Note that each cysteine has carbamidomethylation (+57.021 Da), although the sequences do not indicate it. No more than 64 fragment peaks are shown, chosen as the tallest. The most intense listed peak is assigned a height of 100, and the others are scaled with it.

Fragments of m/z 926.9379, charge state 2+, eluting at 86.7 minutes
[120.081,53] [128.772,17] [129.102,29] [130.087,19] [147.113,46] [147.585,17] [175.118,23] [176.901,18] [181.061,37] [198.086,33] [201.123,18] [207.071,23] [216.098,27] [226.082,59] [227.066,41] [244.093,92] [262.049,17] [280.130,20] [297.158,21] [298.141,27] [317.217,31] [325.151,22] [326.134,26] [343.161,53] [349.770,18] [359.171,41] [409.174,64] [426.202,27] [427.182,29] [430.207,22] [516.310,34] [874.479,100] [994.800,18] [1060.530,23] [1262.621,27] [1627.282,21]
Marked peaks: imm F 120.081, y1-H2O 129.102, y1-NH3 130.087, y1 147.113, internal VT 201.123, a2 216.098, b2-H2O 226.082, b2-NH3 227.066, b2 244.093, y3 317.217, b3-H2O 325.151, b3-NH3 326.134, b3 343.161, internal PFN 359.171, b4-H2O 426.202, b4-NH3 427.182, internal PFNA 430.207, y5 516.310, y8 874.479, y10 1060.530, y12 1262.621
Top candidate: QDVTFSDGEPFNAQAVK
Match probability: 0.99
PTMs: none; Error: -1.4 ppm; Explained intensity: 69%; Cleavages seen: 8 of 16; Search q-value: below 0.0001; Protein's organism: Proteus mirabilis; Residues the ladder does not order: Q1-D2, T4-F5, S6-D7, G8-E9, P10-N12, A13-Q14, A15-V16

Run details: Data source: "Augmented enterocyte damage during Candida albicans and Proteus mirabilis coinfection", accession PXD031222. Species listed for the study: Candida albicans and Proteus mirabilis HI4320. The sample: strain: HI4320; medium: KBM cell culture medium; treatment: none (unconditioned medium); time: 5 h. The digestion used trypsin. Acquisition instrument: Q Exactive HF.